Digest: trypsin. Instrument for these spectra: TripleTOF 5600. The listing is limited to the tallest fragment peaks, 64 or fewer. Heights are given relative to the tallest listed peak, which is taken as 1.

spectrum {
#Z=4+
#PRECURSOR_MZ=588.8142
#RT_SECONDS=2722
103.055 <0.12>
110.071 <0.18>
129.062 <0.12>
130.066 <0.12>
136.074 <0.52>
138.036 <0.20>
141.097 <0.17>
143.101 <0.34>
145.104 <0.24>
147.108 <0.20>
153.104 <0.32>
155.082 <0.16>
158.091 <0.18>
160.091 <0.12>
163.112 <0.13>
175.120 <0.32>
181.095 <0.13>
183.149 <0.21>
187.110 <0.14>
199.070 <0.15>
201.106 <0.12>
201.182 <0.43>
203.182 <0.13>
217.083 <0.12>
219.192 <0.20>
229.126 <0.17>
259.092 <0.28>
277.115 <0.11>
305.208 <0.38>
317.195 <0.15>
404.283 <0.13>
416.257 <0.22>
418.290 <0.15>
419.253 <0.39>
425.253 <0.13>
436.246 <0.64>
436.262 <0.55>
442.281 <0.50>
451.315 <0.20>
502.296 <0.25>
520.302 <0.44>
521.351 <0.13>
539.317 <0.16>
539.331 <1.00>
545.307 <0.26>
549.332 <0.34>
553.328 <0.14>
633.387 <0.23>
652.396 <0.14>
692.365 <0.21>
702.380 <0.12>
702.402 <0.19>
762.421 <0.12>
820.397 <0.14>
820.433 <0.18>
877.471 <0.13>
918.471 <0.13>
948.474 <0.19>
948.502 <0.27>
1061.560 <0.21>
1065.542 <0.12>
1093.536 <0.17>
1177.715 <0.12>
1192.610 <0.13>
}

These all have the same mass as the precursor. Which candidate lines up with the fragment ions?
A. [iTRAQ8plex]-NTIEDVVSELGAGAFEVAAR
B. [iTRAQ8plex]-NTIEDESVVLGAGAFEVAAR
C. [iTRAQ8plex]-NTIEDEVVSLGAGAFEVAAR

B ([iTRAQ8plex]-NTIEDESVVLGAGAFEVAAR).

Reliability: almost certain
Fragment annotation: y1-NH3+ 158.09; y1+ 175.12; y2-NH3+ 229.13; y3+ 317.20; y4+ 416.26; b1+ 419.25; b2-H2O+ 502.30; b2+ 520.30; y5+ 545.31; b3+ 633.39; y6+ 692.37; b4+ 762.42; y8+ 820.43; b5+ 877.47; y10+ 948.50; y11+ 1061.56; a7+ 1065.54; b7+ 1093.54; b8+ 1192.61